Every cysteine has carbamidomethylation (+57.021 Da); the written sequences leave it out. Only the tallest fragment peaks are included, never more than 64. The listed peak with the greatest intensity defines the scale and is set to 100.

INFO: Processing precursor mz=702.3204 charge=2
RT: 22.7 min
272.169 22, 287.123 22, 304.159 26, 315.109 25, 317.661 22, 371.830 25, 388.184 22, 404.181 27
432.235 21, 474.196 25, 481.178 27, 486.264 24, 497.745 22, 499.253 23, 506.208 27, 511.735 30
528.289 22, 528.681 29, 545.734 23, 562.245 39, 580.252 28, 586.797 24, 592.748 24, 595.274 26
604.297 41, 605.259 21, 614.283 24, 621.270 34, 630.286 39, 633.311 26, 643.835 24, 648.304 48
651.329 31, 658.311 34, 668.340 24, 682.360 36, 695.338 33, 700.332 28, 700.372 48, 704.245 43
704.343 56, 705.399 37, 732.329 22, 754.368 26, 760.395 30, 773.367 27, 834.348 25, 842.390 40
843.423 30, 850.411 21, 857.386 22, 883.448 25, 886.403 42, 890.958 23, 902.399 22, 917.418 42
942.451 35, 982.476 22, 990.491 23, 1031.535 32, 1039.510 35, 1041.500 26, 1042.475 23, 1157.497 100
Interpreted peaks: 304.159 = y2 | 562.245 = b5 | 682.360 = y5 | 842.390 = y6 | 1042.475 = y8 | 1157.497 = y9
Ranked matches:
1. FVDEACHQIER - 0.90
Mods: only the fixed ones | Formula: C59H90N18O20S | Theoretical neutral mass: 1402.6299 Da | Precursor mass error: -2.6 ppm

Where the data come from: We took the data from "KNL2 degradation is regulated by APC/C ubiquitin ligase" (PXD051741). Sample origin: Arabidopsis thaliana. Conditions of this sample: extract: IgG bead affinity purification, in-gel tryptic digest. The digesting enzyme was trypsin. Spectrometer: maXis.